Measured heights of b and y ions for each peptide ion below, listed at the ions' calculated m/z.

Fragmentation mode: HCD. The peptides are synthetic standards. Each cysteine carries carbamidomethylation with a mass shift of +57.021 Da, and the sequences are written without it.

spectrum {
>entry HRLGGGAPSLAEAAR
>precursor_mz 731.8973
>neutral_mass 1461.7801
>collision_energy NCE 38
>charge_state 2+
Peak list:
pk 175.119 95 y1+
pk 246.156 11 y2+
pk 294.167 42 b2+
pk 317.193 51 y3+
pk 325.180 8 b7++
pk 373.706 8 b8++
pk 407.251 3 b3+
pk 417.222 26 b9++
pk 446.236 6 y4+
pk 473.764 31 b10++
pk 509.283 33 b11++
pk 517.273 7 y5+
pk 573.804 23 b12++
pk 578.316 4 b6+
pk 609.323 8 b13++
pk 630.357 5 y6+
pk 649.353 29 b7+
pk 663.368 24 y14++
pk 717.389 5 y7+
pk 814.442 28 y8+
pk 833.438 17 b9+
pk 885.479 4 y9+
pk 942.500 9 y10+
pk 946.522 12 b10+
pk 999.522 15 y11+
pk 1017.559 11 b11+
pk 1056.543 57 y12+
pk 1146.601 24 b12+
pk 1169.627 100 y13+
pk 1217.639 5 b13+
pk 1288.676 11 b14+
}

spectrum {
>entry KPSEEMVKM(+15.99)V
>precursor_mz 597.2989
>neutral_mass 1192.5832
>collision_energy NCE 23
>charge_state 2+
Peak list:
pk 226.155 12 b2+
pk 265.122 55 y2+
pk 393.217 22 y3+
pk 492.285 5 y4+
pk 533.251 27 y9++
pk 538.759 38 b9++
pk 571.272 8 b5+
pk 702.313 9 b6+
pk 752.368 4 y6+
pk 801.381 38 b7+
pk 929.476 100 b8+
pk 968.443 16 y8+
pk 1065.495 29 y9+
}

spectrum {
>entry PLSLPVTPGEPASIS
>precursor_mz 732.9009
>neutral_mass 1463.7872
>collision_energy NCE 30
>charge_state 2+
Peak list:
pk 106.050 2 y1+
pk 211.144 15 b2+
pk 219.134 28 y2+
pk 298.176 60 b3+
pk 306.166 5 y3+
pk 377.203 2 y4+
pk 411.260 51 b4+
pk 474.256 88 y5+
pk 508.313 16 b5+
pk 607.381 26 b6+
pk 708.429 77 b7+
pk 757.373 100 y8+
pk 805.482 2 b8+
pk 858.420 21 y9+
pk 862.503 5 b9+
pk 991.546 82 b10+
pk 1054.542 8 y11+
pk 1159.636 8 b12+
pk 1246.668 19 b13+
}

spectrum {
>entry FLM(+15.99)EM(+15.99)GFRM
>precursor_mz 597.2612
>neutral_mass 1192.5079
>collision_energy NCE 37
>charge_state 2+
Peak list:
pk 150.058 11 y1+
pk 261.160 64 b2+
pk 306.159 29 y2+
pk 393.667 4 y6++
pk 408.195 18 b3+
pk 453.228 16 y3+
pk 467.185 11 y7++
pk 510.249 100 y4+
pk 657.285 62 y5+
pk 786.327 89 y6+
pk 933.363 53 y7+
pk 1046.447 11 y8+
}

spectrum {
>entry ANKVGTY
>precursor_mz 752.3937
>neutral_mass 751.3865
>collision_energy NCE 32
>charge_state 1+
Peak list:
pk 182.081 2 y1+
pk 186.087 6 b2+
pk 283.129 3 y2+
pk 314.182 33 b3+
pk 413.251 100 b4+
pk 470.272 19 b5+
pk 567.314 22 y5+
pk 571.320 14 b6+
pk 681.357 4 y6+
}

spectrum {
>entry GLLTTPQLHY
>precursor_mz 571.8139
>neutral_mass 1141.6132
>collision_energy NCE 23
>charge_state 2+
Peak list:
pk 171.113 21 b2+
pk 182.081 2 y1+
pk 284.197 33 b3+
pk 319.140 4 y2+
pk 329.171 1 y5++
pk 379.695 4 y6++
pk 385.245 21 b4+
pk 430.219 2 y7++
pk 432.224 2 y3+
pk 486.292 12 b5+
pk 486.761 40 y8++
pk 560.283 1 y4+
pk 657.336 87 y5+
pk 758.383 52 y6+
pk 859.431 100 y7+
pk 972.515 27 y8+
}

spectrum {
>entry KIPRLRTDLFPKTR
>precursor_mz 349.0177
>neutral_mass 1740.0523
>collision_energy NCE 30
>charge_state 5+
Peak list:
pk 175.119 32 y1+
pk 251.161 32 y4++
pk 276.167 100 y2+
pk 324.695 5 y5++
pk 327.538 11 b8+++
pk 365.233 4 b9+++
pk 381.237 3 y6++
pk 404.262 85 y3+
pk 433.290 1 b7++
pk 489.274 2 y8++
pk 490.804 31 b8++
pk 500.632 7 y12+++
pk 501.314 73 y4+
pk 547.346 9 b9++
pk 620.880 1 b10++
pk 648.383 2 y5+
}

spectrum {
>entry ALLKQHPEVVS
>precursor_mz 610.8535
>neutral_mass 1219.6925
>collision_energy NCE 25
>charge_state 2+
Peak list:
pk 185.128 11 b2+
pk 205.118 6 y2+
pk 298.213 5 b3+
pk 304.187 3 y3+
pk 426.307 1 b4+
pk 459.264 37 b8++
pk 462.251 2 y8++
pk 508.798 100 b9++
pk 518.793 12 y9++
pk 530.282 24 y5+
pk 554.366 3 b5+
pk 558.332 83 b10++
pk 575.335 3 y10++
pk 667.341 3 y6+
pk 691.425 26 b6+
pk 795.400 2 y7+
pk 917.520 4 b8+
pk 923.495 5 y8+
pk 1016.589 4 b9+
pk 1036.579 5 y9+
}

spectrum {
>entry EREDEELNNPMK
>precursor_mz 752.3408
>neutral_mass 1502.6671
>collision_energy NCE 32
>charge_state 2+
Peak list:
pk 147.113 34 y1+
pk 278.153 13 y2+
pk 286.151 6 b2+
pk 375.206 83 y3+
pk 415.194 5 b3+
pk 451.199 4 b7++
pk 489.249 13 y4+
pk 508.220 6 b8++
pk 530.221 33 b4+
pk 565.241 31 b9++
pk 603.292 7 y5+
pk 613.768 7 b10++
pk 659.263 12 b5+
pk 687.820 17 y11++
pk 716.376 6 y6+
pk 788.306 36 b6+
pk 845.419 6 y7+
pk 901.390 21 b7+
pk 974.461 9 y8+
pk 1015.433 38 b8+
pk 1089.488 4 y9+
pk 1129.476 100 b9+
pk 1218.531 4 y10+
pk 1226.528 4 b10+
pk 1357.569 16 b11+
}